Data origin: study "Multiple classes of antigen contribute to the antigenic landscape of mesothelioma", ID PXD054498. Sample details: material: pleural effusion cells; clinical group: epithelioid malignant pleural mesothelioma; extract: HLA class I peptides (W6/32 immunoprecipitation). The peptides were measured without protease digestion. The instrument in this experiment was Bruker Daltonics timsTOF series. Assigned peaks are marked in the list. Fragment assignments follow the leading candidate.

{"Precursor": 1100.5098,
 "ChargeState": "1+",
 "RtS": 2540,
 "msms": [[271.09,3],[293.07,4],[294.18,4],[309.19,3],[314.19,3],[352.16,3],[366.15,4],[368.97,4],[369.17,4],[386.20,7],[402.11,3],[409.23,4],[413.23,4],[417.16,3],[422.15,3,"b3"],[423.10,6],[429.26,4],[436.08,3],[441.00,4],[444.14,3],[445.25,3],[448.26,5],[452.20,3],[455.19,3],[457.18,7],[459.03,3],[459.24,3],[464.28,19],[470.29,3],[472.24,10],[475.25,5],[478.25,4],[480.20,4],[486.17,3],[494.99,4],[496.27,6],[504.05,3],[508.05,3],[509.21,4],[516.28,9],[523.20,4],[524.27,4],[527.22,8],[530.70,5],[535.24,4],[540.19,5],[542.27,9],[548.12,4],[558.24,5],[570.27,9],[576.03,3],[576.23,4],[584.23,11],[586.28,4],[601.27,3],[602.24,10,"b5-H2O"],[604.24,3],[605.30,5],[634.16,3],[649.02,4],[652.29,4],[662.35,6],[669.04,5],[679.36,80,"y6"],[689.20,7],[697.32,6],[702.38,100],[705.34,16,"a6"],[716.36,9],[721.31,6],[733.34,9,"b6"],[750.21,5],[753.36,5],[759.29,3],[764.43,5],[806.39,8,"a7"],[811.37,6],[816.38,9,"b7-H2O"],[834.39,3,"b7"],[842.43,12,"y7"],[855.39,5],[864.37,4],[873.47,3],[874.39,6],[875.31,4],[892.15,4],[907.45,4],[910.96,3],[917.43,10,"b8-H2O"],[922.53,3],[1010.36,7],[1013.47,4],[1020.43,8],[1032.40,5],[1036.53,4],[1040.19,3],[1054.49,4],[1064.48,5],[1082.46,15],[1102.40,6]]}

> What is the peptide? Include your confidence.
1. EEYPTLTTF, secure

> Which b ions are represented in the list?
b3, b6 and b7.

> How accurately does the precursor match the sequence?
Using the theoretical m/z of 1100.5146, one obtains an error of -4.4 ppm.

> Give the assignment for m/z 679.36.
The signal at m/z 679.36 is annotated y6: the last 6 residues (PTLTTF), charge 1+.